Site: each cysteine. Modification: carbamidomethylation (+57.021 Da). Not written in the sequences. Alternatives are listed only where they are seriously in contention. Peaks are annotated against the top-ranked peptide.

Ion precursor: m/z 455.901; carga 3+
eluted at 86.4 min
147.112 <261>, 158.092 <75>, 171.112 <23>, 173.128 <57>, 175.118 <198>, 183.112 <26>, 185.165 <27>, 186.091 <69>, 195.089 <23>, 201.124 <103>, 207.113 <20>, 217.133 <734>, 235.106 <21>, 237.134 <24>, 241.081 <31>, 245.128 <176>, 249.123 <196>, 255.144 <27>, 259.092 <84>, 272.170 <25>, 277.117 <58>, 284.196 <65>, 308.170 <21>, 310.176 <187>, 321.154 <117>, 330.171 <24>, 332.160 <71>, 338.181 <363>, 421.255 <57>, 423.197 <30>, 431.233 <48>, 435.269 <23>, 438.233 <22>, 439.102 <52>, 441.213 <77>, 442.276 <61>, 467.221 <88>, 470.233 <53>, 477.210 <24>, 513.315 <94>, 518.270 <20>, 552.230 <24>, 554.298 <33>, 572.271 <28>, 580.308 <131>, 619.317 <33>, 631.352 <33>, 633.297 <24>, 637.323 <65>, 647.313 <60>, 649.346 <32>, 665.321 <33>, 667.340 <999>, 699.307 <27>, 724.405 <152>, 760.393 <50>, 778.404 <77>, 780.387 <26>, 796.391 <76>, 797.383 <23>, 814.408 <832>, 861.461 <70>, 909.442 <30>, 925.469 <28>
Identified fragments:
147.112  y1 +K
310.176  y2 +Y
441.213  y3 +M
554.298  y4 +L
724.405  y6 +GI
861.461  y7 +H
431.233  y7++
277.117  b2 +FE
699.307  b6
925.469  b8 +IL
249.123  a2
Plausible peptides:
- FEEVHGILMYK (0.99)
Formula: C64H96N14O17S
Theoretical neutral mass: 1364.6799 Da
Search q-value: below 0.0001
Stretches of unproven order: F1-E2, E3-V4

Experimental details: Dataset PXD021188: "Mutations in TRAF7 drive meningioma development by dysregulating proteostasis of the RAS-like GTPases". Organism(s): Homo sapiens. Experimental condition: material: primary meningeal cells; extract: tryptic digest, total proteome. Protein digestion was performed with trypsin. Mass spectrometer: Q Exactive HF.